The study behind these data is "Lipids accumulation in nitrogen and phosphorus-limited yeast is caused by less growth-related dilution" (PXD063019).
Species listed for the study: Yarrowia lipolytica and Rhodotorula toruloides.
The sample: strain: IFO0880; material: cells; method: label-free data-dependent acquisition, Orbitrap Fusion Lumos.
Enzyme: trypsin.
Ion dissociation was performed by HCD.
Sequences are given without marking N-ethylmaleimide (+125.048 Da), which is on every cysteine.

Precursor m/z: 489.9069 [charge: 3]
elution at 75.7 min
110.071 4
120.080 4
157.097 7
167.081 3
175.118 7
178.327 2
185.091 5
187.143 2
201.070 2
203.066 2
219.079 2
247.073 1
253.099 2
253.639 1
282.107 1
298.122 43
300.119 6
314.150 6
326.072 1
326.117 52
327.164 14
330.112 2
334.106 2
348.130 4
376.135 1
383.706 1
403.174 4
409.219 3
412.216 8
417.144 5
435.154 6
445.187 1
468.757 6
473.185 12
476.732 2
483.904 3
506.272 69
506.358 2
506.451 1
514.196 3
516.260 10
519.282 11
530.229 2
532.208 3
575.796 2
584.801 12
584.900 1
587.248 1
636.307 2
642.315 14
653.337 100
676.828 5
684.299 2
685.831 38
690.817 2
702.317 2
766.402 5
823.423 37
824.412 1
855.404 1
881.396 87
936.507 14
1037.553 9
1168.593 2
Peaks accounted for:
ion	m/z
y1	175.118
y2	403.174
y3	516.260
y4²⁺	327.164
y5	766.402
y5²⁺	383.706
y6	823.423
y6²⁺	412.216
y7	936.507
y7²⁺	468.757
y8	1037.553
y8²⁺	519.282
y9	1168.593
y9²⁺	584.801
y10²⁺	642.315
y11²⁺	685.831
b2	185.091
b3	300.119
b5	532.208
b7	702.317
b9²⁺	476.732
y9-H2O²⁺	575.796
y11-H2O²⁺	676.828
b2-H2O	167.081
b3-H2O	282.107
b5-H2O	514.196
b7-H2O	684.299
a2	157.097
precursor-H2O³⁺	483.904
int(SDM)	334.106
int(SDMT)	435.154
Imm-H	110.071
Hits:
  PSDMTIGLHLCR (very strong, 99%)
PTMs: only the fixed ones
Chemical formula: C62H102N18O19S2
Theoretical neutral mass: 1466.7010 Da
Share of listed intensity explained: 37%
Specificity: one end was not made by the enzyme
Stretches of unproven order: none